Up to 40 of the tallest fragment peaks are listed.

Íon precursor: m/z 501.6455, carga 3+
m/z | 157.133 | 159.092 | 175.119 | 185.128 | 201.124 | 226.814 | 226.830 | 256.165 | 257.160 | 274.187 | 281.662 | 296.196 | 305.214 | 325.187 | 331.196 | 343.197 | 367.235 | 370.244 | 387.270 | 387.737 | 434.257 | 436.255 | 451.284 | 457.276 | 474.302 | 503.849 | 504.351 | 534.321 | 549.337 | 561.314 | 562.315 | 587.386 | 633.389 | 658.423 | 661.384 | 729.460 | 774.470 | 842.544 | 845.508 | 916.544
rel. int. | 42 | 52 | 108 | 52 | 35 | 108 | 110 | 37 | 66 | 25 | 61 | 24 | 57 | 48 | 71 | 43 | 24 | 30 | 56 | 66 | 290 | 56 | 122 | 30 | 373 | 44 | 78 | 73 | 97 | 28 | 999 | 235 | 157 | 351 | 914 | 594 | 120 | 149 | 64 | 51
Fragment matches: int. LA-CO at 157.133; y1 at 175.119; int. LA at 185.128; int. IS at 201.124; int. LAA at 256.165; y2-NH3 at 257.160; y2 at 274.187; whole tag at 305.214; int. AAIS at 343.197; y3-NH3 at 370.244; y3 at 387.270; b1 at 434.257; y4-NH3 at 457.276; y4 at 474.302; a2 at 534.321; b2 at 562.315; y5 at 587.386; a3 at 633.389; y6 at 658.423; b3 at 661.384; y7 at 729.460; b4 at 774.470; y8 at 842.544; b5 at 845.508; b6 at 916.544
Candidate: (tmtpro)-EQVLAAISLVR
ID confidence: firm, 99%
Mods: a TMTpro tag on the N-terminus
Calculated monoisotopic mass: 1501.9153 Da
Precursor error: -0.4 ppm
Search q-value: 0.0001
Observed mass: 1501.915 Da

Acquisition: For digestion, trypsin was used. Data were collected on Orbitrap Fusion Lumos.